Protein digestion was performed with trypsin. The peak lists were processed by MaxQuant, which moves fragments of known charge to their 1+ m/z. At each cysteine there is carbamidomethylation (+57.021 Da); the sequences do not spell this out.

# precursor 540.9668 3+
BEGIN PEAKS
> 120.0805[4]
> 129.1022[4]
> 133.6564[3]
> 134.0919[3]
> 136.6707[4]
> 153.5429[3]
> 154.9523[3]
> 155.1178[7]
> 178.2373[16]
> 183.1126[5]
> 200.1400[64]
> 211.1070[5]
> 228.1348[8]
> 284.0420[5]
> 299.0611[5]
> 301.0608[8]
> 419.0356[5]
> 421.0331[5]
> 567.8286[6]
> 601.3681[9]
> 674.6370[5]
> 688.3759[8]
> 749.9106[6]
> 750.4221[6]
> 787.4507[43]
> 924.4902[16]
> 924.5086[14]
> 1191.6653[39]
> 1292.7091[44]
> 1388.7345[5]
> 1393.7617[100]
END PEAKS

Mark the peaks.
mz,ion
1393.7617,y12
200.1400,a2
1292.7091,y11
787.4507,y6
1191.6653,y10
924.5086,y7
601.3681,y5
688.3759,b12^2
228.1348,b2
567.8286,y9^2
211.1070,b2-NH3

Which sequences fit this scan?
* NLTTGPLHWELLAR (99%)

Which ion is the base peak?
The ion y12 accounts for m/z 1393.7617: the last 12 residues (TTGPLHWELLAR), charge 1+.

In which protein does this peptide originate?
omega-amidase (LOC113493809, A0A7E5VHE9, Trichoplusia ni), residues 213 to 226.